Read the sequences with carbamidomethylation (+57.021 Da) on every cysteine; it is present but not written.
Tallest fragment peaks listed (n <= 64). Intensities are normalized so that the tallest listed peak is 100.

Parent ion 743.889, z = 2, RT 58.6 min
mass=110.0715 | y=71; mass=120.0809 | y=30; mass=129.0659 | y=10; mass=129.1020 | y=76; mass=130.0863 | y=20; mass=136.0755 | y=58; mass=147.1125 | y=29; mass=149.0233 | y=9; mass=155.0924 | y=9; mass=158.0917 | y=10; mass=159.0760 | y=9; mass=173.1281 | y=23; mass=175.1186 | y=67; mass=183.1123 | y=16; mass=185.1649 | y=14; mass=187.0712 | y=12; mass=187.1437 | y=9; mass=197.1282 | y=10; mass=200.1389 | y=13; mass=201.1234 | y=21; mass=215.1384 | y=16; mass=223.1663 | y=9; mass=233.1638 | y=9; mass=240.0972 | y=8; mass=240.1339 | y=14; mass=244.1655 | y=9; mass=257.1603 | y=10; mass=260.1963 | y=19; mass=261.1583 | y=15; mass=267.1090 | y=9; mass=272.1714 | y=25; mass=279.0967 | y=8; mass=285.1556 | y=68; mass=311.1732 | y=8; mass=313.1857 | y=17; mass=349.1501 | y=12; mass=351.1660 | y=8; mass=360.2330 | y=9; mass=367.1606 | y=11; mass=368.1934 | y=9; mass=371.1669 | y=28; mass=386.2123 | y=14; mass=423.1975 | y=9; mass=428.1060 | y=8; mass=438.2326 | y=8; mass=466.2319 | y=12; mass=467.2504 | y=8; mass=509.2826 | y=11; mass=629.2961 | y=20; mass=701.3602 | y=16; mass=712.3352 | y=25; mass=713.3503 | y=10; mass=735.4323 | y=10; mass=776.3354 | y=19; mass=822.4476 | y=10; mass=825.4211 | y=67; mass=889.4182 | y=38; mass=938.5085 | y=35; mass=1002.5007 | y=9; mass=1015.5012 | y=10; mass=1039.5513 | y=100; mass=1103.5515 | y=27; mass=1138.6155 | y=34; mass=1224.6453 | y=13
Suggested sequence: VGQVTIIM(+15.99)NENPR (99%)
Elemental formula: C62H107N19O21S
Calculated monoisotopic mass: 1485.7610 Da
Matched intensity: 48%
Source protein: Signal peptidase complex catalytic subunit SEC11 (G4VN62)
Species: Schistosoma mansoni
Neutral mass: 1485.763 Da
Stretches of unproven order: V1-Q3, N9-E10
Marked peaks:
mass=110.0715 | y=71 | ion=?; mass=120.0809 | y=30 | ion=?; mass=129.0659 | y=10 | ion=?; mass=129.1020 | y=76 | ion=a(2); mass=130.0863 | y=20 | ion=?; mass=136.0755 | y=58 | ion=?; mass=147.1125 | y=29 | ion=?; mass=149.0233 | y=9 | ion=?; mass=155.0924 | y=9 | ion=?; mass=158.0917 | y=10 | ion=y(1)-NH3; mass=159.0760 | y=9 | ion=?; mass=173.1281 | y=23 | ion=?; mass=175.1186 | y=67 | ion=y(1); mass=183.1123 | y=16 | ion=?; mass=185.1649 | y=14 | ion=?; mass=187.0712 | y=12 | ion=?; mass=187.1437 | y=9 | ion=?; mass=197.1282 | y=10 | ion=?; mass=200.1389 | y=13 | ion=?; mass=201.1234 | y=21 | ion=?; mass=215.1384 | y=16 | ion=?; mass=223.1663 | y=9 | ion=?; mass=233.1638 | y=9 | ion=?; mass=240.0972 | y=8 | ion=?; mass=240.1339 | y=14 | ion=?; mass=244.1655 | y=9 | ion=?; mass=257.1603 | y=10 | ion=a(3); mass=260.1963 | y=19 | ion=?; mass=261.1583 | y=15 | ion=?; mass=267.1090 | y=9 | ion=?; mass=272.1714 | y=25 | ion=y(2); mass=279.0967 | y=8 | ion=?; mass=285.1556 | y=68 | ion=b(3); mass=311.1732 | y=8 | ion=?; mass=313.1857 | y=17 | ion=?; mass=349.1501 | y=12 | ion=?; mass=351.1660 | y=8 | ion=?; mass=360.2330 | y=9 | ion=?; mass=367.1606 | y=11 | ion=?; mass=368.1934 | y=9 | ion=?; mass=371.1669 | y=28 | ion=?; mass=386.2123 | y=14 | ion=y(3); mass=423.1975 | y=9 | ion=?; mass=428.1060 | y=8 | ion=?; mass=438.2326 | y=8 | ion=?; mass=466.2319 | y=12 | ion=?; mass=467.2504 | y=8 | ion=?; mass=509.2826 | y=11 | ion=?; mass=629.2961 | y=20 | ion=y(5); mass=701.3602 | y=16 | ion=?; mass=712.3352 | y=25 | ion=y(6)-CH4SO; mass=713.3503 | y=10 | ion=?; mass=735.4323 | y=10 | ion=?; mass=776.3354 | y=19 | ion=y(6); mass=822.4476 | y=10 | ion=?; mass=825.4211 | y=67 | ion=y(7)-CH4SO; mass=889.4182 | y=38 | ion=y(7); mass=938.5085 | y=35 | ion=y(8)-CH4SO; mass=1002.5007 | y=9 | ion=y(8); mass=1015.5012 | y=10 | ion=?; mass=1039.5513 | y=100 | ion=y(9)-CH4SO; mass=1103.5515 | y=27 | ion=y(9); mass=1138.6155 | y=34 | ion=y(10)-CH4SO; mass=1224.6453 | y=13 | ion=?

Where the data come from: The sample under study is from Schistosoma mansoni. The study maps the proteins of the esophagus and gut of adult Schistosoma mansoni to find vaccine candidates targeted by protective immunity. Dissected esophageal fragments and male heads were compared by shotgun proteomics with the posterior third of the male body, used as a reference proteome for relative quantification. Experimental condition: material: male head; time: adult, 45 days after mouse infection; sex: male. Protease for the digest: trypsin.